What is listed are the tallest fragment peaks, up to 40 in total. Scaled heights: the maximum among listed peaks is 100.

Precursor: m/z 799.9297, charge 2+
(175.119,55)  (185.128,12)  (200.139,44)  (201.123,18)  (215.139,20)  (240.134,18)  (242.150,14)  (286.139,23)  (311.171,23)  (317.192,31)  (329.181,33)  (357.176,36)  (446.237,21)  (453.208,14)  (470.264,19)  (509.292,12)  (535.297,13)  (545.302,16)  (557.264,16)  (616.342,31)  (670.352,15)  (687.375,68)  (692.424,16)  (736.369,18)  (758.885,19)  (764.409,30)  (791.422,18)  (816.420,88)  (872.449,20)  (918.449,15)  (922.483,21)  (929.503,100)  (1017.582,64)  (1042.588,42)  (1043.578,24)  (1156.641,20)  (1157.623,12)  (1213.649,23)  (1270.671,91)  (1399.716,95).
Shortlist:
#1 AKEGGNLLEAAVEAAR - very strong, 99%
Molecular formula: C67H115N21O24; Theoretical neutral mass: 1597.8424 Da; Intensity explained: 69%; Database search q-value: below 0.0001; Protein match: Methylmalonyl-CoA mutase (SPO1105, Q5LUE9); Position in protein: 506-521; Stretches of unproven order: none
Explained peaks:
(175.119,55)(y1)  (185.128,12)(unassigned)  (200.139,44)(b2)  (201.123,18)(unassigned)  (215.139,20)(unassigned)  (240.134,18)(unassigned)  (242.150,14)(int. AAV)  (286.139,23)(unassigned)  (311.171,23)(b3-H2O)  (317.192,31)(y3)  (329.181,33)(b3)  (357.176,36)(unassigned)  (446.237,21)(y4)  (453.208,14)(unassigned)  (470.264,19)(unassigned)  (509.292,12)(unassigned)  (535.297,13)(unassigned)  (545.302,16)(y5)  (557.264,16)(b6)  (616.342,31)(y6)  (670.352,15)(b7)  (687.375,68)(y7)  (692.424,16)(unassigned)  (736.369,18)(unassigned)  (758.885,19)(unassigned)  (764.409,30)(y15++)  (791.422,18)(precursor-NH3++)  (816.420,88)(y8)  (872.449,20)(unassigned)  (918.449,15)(unassigned)  (922.483,21)(unassigned)  (929.503,100)(y9)  (1017.582,64)(unassigned)  (1042.588,42)(y10)  (1043.578,24)(unassigned)  (1156.641,20)(y11)  (1157.623,12)(unassigned)  (1213.649,23)(y12)  (1270.671,91)(y13)  (1399.716,95)(y14).

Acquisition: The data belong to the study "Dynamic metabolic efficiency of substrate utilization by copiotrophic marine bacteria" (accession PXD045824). Species in the dataset: Alteromonas macleodii and Ruegeria pomeroyi DSS-3. Experimental condition: strain: DSS-3; material: cells; medium: acetate. The protease used was trypsin. For these measurements the instrument was Orbitrap Fusion.